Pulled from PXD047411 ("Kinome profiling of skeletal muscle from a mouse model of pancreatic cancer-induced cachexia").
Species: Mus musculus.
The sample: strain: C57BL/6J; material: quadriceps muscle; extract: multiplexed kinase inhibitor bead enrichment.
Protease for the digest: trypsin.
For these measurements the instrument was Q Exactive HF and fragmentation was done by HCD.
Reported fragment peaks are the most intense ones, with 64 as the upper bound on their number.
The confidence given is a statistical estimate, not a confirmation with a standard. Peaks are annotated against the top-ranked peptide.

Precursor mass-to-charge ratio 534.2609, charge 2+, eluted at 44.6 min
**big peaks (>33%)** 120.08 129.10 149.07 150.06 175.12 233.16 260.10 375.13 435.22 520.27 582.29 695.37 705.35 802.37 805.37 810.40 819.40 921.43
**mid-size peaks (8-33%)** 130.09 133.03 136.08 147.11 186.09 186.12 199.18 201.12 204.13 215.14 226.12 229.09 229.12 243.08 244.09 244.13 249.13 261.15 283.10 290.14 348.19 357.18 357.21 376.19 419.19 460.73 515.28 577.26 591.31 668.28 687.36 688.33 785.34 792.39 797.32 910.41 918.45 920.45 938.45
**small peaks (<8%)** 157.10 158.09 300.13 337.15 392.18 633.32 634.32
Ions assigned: y1 150.06; b7 819.40; b7-NH3 802.37; b4 520.27; b6 705.35; immonium Y 136.08; b2 244.13; b6-NH3 688.33; b5 591.31; b3 357.21; b2-H2O 226.12; y2 249.13; int ANN 300.13; int DLY 392.18
First choice: KDLYANNVM
Reliability: confident, 99%
Calculated mass: 1066.5117 Da; Error: -4.2 ppm; Intensity explained: 26%; Cleavages seen: 7 of 8; Species: Mus musculus; Precursor neutral mass: 1066.507 Da